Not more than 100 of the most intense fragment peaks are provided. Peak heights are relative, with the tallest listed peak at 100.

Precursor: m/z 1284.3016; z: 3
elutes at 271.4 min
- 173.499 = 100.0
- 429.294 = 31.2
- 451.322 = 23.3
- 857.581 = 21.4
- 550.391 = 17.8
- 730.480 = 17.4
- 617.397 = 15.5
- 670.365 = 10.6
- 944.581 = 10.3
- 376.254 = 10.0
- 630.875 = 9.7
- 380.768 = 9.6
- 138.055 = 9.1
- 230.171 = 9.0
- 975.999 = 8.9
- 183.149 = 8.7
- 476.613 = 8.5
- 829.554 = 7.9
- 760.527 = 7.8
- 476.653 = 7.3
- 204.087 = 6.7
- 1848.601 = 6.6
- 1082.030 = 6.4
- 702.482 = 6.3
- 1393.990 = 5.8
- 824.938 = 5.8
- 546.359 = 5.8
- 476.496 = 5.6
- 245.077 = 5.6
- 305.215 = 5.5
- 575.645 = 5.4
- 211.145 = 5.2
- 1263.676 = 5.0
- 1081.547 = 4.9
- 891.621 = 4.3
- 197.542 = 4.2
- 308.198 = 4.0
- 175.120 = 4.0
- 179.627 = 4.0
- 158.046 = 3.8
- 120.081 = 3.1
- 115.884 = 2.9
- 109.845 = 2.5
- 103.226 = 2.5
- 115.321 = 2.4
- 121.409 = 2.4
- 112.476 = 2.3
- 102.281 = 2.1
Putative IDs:
- [TMTpro]-ALGALVDSC[Carbamidomethyl]APGLC[Carbamidomethyl]PDWDSWDASK[TMTpro]PVNNAR (confidence 90%)
Molecular formula: C155[13C]14H262N42[15N]4O52S2
Calculated monoisotopic mass: 3849.9064 Da
Organism: Mus musculus
Peak labels:
730.48  b5
617.40  b4
670.37  y6
944.58  b7
376.25  b1
630.88  y9++
829.55  b6
702.48  a5
824.94  y12++
546.36  b3
305.22  whole tag
1081.55  y16++
175.12  y1

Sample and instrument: The specimen is from Mus musculus. Proteins were digested with trypsin. Spectra were acquired by HCD fragmentation; the instrument was Orbitrap Fusion.